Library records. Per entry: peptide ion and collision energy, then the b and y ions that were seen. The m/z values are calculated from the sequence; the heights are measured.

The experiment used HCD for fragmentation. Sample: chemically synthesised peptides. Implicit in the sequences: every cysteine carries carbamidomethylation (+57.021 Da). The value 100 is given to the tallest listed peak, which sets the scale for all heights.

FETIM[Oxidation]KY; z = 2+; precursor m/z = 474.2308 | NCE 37
182.081	79	y1
277.118	68	b2
310.176	100	y2
378.166	14	b3
457.212	85	y3
570.296	12	y4
671.343	33	y5
800.386	10	y6

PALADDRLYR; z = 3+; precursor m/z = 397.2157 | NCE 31
169.097	15	b2
175.119	42	y1
282.181	4	b3
304.187	27	y4 2+
338.182	5	y2
361.701	72	y5 2+
419.214	4	y6 2+
451.266	5	y3
454.733	14	y7 2+
468.245	3	b5
511.275	54	y8 2+
546.793	100	y9 2+
607.367	13	y4
722.394	13	y5
739.373	2	b7
837.421	3	y6
908.458	5	y7
1021.543	3	y8

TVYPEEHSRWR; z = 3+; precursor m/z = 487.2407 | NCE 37
175.119	19	y1
201.123	25	b2
361.198	8	y2
371.199	20	y5 2+
435.720	20	y6 2+
500.241	17	y7 2+
548.768	100	y8 2+
604.331	3	y4
630.299	68	y9 2+
679.834	3	y10 2+
741.390	4	y5
870.433	2	y6
999.476	2	y7

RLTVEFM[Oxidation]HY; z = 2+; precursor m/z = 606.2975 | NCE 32
182.081	25	y1
270.192	2	b2
300.179	2	b5 2+
319.140	99	y2
371.240	4	b3
373.713	4	b6 2+
447.231	5	b7 2+
466.175	9	y3
515.761	31	b8 2+
599.351	70	b5
613.244	4	y4
742.286	2	y5
746.420	86	b6
893.455	100	b7
1030.514	6	b8
1055.487	1	y8

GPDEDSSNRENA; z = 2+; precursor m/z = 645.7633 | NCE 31
155.081	35	b2
204.098	14	y2
270.108	86	b3
333.140	2	y3
399.151	35	b4
479.697	2	b9 2+
489.242	12	y4
514.178	26	b5
544.218	9	b10 2+
601.239	23	b11 2+
603.284	19	y5
617.253	37	y11 2+
690.317	43	y6
777.349	92	y7
892.375	100	y8
958.386	8	b9
1021.418	44	y9
1087.429	15	b10
1136.445	51	y10

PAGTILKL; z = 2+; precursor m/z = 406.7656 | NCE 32
132.102	18	y1
169.097	51	b2
226.119	43	b3
260.197	98	y2
327.166	100	b4
341.218	2	b7 2+
373.281	30	y3
440.250	51	b5
486.365	3	y4
553.334	14	b6
587.413	3	y5
644.434	20	y6
681.429	4	b7
715.471	34	y7